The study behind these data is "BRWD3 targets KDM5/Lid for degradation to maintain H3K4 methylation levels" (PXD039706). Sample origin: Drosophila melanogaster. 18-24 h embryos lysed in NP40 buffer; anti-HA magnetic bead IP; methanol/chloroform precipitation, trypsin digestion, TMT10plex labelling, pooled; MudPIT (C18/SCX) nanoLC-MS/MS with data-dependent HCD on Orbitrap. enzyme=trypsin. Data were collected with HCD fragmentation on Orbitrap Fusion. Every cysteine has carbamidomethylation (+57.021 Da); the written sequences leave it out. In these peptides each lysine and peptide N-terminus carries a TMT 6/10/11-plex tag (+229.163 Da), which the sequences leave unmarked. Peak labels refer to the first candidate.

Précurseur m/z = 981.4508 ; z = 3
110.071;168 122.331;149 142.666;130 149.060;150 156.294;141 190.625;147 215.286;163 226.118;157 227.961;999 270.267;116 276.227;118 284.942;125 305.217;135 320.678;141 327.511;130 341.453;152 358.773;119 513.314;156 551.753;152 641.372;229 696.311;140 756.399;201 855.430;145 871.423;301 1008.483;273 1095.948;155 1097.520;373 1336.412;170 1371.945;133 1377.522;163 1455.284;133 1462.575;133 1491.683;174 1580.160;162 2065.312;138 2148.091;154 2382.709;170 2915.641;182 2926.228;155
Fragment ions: 513.314 is y4, 641.372 is y6, 756.399 is y7, 871.423 is y8, 1008.483 is y9, 1097.520 is b10, 226.118 is internal-GAP, 110.071 is imm(H)
Shortlist:
1) GYGYGQGGGALQSDCYAHDDGAPQIR (probable, 90%)
Theoretical neutral mass: 2941.3252 Da
Matched intensity: 26%
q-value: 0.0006
Protein match: Muscle LIM protein Mlp84B (Mlp84B, Q24400)
Protein positions: 181-206
Order taken from the database: G1-A10, L11-A17, G21-A22, P23-R26